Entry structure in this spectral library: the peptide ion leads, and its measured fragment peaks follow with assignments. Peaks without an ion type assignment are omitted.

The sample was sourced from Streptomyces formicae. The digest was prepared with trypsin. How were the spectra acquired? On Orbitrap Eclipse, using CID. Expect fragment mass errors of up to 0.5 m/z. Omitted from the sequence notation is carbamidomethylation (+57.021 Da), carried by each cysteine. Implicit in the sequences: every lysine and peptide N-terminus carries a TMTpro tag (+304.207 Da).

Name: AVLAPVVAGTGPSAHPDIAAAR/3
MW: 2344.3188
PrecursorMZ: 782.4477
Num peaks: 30
475.34 15 b2
501.30 20 y5
553.35 33 y11 2+
581.87 26 y12 2+
588.39 26 b3
632.30 9 y13 2+
659.43 100 b4
660.70 39 y14 2+ or b12-H2O 2+
696.41 20 y15 2+ or y7-NH3
713.38 93 y7
745.86 16 y16 2+
817.00 61 b15 2+
843.91 14 y18 2+
850.45 37 y8
851.36 11 y8 13C
855.55 53 b6
879.45 22 y19 2+
923.02 23 b17 2+
954.69 24 b7
1008.48 9 y10
1025.63 24 b8
1082.69 13 b9
1105.58 69 y11
1106.51 22 y11 13C
1162.58 53 y12
1163.56 16 y12 13C
1183.73 18 b10
1240.71 16 b11
1263.70 15 y13
1391.65 10 y15
Match probability: 99%